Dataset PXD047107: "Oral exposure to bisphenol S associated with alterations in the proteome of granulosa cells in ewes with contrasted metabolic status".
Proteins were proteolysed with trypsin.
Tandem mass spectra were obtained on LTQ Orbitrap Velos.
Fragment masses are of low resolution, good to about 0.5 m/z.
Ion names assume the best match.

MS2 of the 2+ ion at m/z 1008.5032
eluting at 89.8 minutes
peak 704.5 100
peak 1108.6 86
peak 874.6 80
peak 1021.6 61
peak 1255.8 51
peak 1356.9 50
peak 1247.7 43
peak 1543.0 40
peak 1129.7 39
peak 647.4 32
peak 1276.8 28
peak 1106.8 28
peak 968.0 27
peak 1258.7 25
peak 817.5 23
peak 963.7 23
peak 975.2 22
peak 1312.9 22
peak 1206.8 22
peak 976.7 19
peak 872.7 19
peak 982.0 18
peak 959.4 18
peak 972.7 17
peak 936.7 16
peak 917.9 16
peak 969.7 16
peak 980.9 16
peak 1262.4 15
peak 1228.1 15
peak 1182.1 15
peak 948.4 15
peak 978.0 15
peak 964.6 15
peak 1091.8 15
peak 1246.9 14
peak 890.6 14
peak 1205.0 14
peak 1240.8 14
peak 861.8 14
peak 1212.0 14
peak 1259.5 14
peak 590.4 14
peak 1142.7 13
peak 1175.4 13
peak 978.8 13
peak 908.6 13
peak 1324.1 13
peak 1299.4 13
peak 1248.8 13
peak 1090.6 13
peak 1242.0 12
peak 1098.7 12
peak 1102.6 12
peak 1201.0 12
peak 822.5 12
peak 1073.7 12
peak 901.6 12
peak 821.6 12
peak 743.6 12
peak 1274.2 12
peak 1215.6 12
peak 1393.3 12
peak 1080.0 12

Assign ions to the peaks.
704.5 = y7, 1108.6 = y11, 874.6 = y9, 1021.6 = y10, 1255.8 = y12, 1356.9 = y13, 1543.0 = y14, 647.4 = y6, 817.5 = y8, 1312.9 = b12, 890.6 = b8-18, 590.4 = y5, 1142.7 = b10, 908.6 = b8, 1090.6 = y11-18, 743.6 = b7-18

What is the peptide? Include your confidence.
VSSSLWTFSFGLGGFNGPR
Confidence: very high, 99%
Other candidates: n/a

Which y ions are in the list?
y5, y6, y7, y8, y9, y10, y11, y12, y13 and y14.

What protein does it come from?
Amine oxidase (JEQ12_002712, A0A836CXU1), residues 329 to 347; the same sequence is also encoded elsewhere (other genes: 1).

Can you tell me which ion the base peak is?
The ion observed at m/z 704.5 is y7. It represents the last 7 residues (GGFNGPR), charge 1+.

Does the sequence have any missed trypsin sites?
None were missed.